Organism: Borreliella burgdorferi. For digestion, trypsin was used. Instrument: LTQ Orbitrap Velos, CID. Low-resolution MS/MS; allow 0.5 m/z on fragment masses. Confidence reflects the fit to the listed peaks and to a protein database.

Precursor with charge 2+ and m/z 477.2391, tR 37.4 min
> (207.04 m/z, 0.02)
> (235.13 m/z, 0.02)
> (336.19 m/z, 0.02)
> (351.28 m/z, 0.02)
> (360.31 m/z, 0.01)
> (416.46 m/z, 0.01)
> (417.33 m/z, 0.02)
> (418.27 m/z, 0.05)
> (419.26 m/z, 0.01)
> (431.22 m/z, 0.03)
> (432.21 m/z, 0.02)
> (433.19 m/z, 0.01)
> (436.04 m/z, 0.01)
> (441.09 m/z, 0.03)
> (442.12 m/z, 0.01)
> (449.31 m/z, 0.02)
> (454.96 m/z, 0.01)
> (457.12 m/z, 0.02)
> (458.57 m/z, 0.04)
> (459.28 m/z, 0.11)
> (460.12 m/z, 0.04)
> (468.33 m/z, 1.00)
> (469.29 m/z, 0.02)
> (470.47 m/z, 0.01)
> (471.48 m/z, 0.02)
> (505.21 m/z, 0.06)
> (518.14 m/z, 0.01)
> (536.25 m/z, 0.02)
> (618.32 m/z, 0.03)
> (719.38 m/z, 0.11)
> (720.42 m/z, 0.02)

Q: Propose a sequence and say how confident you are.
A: AYTLSGGER [high]

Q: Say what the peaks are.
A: 418.27 is y4, 505.21 is y5, 618.32 is y6, 719.38 is y7, 449.31 is b4, 351.28 is y7-H2O 2+, 431.22 is b4-H2O, 207.04 is a2, 468.33 is precursor-H2O 2+, 419.26 is y4 iso1, 720.42 is y7 iso1

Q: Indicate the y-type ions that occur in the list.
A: y4, y5, y6 and y7.

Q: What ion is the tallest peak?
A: The peak at m/z 468.33 is precursor-H2O 2+: the whole peptide after loss of water.

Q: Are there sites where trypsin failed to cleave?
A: No missed sites.

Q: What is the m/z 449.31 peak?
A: At m/z 449.31: b4, corresponding to the first 4 residues (AYTL), charge 1+.